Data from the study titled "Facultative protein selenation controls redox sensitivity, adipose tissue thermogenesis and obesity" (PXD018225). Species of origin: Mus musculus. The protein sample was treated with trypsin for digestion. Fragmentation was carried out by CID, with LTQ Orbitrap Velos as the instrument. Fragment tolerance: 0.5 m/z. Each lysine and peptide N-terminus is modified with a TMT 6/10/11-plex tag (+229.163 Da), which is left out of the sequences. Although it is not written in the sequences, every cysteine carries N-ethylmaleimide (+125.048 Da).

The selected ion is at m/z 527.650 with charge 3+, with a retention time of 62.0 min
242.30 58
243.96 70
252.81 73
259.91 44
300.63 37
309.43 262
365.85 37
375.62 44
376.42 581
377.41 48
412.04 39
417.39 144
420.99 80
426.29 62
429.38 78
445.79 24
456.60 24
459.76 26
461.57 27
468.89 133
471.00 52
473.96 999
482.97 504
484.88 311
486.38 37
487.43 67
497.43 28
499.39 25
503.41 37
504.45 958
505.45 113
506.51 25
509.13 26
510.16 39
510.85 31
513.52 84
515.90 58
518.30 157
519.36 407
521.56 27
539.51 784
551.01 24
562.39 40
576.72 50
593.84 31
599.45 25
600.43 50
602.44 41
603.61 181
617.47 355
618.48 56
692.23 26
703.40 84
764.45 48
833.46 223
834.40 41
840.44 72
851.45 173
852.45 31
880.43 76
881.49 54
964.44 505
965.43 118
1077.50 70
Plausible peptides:
1. ELYESILQK | 0.99
Matched intensity: 71%; Bonds covered: 6 of 8; Protein: Phosphatidate cytidylyltransferase, mitochondrial (Tamm41, Q3TUH1); Protein positions: 214-222; Species: Mus musculus; Residues whose order the peaks leave open: E1-Y3
Fragment matches: y3²⁺ at 309.43 | y4²⁺ at 365.85 | y1 at 376.42 | y1 isotope at 377.41 | b5-H2O²⁺ at 417.39 | b5²⁺ at 426.29 | y6²⁺ at 473.96 | b6²⁺ at 482.97 | y2-H2O at 486.38 | y2 at 504.45 | y2 isotope at 505.45 | b7²⁺ at 539.51 | y3-H2O at 599.45 | y3-NH3 at 600.43 | b8²⁺ at 603.61 | y3 at 617.47 | y3 isotope at 618.48 | b4 at 764.45 | b5-H2O at 833.46 | b5-H2O isotope at 834.40 | b5 at 851.45 | b5 isotope at 852.45 | b6 at 964.44 | b6 isotope at 965.43 | b7 at 1077.50